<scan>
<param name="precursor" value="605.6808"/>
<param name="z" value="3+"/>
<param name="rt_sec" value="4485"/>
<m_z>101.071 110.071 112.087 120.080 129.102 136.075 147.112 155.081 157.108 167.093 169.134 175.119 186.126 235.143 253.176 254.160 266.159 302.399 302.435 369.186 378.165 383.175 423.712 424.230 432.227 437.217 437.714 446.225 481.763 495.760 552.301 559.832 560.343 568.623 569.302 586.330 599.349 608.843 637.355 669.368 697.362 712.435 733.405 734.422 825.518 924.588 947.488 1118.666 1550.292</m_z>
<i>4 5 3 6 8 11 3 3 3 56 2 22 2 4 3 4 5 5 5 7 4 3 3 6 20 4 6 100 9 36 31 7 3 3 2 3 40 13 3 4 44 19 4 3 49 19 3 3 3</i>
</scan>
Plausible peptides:
* RPDSLQH[+57.0215]VLLPVLDR, 90%
Modifications: carbamidomethylation on H7; Molecular formula: C80H135N25O23; Error: +2.4 ppm; Cleavages seen: 9 of 14; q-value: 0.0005; Protein match: Complement factor D (CFD, P00746); Protein positions: 162-176; Precursor neutral mass: 1814.021 Da; Residues whose order the peaks leave open: R1-P2, S4-L5, P11-D14
Peak assignments:
imm(Q): 101.071
imm(H): 110.071
imm(R-NH3): 112.087
y(1)-H2O: 157.108
y(1): 175.119
b(2): 254.160
b(3): 369.186
b(7)-H2O²⁺: 437.217
b(7)-NH3²⁺: 437.714
b(7)²⁺: 446.225
b(8)²⁺: 495.760
b(9)²⁺: 552.301
y(9)²⁺: 559.832
b(5): 569.302
y(5): 599.349
b(10)²⁺: 608.843
a(6): 669.368
b(6): 697.362
y(6): 712.435
y(7): 825.518
y(8): 924.588
y(9): 1118.666

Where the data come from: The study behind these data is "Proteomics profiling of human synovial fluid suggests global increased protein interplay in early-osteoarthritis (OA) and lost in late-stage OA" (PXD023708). Taxon: Homo sapiens. Conditions of this sample: material: synovial fluid; clinical group: knee osteoarthritis. Proteins were digested with trypsin. Instrument: Q Exactive HF-X, HCD.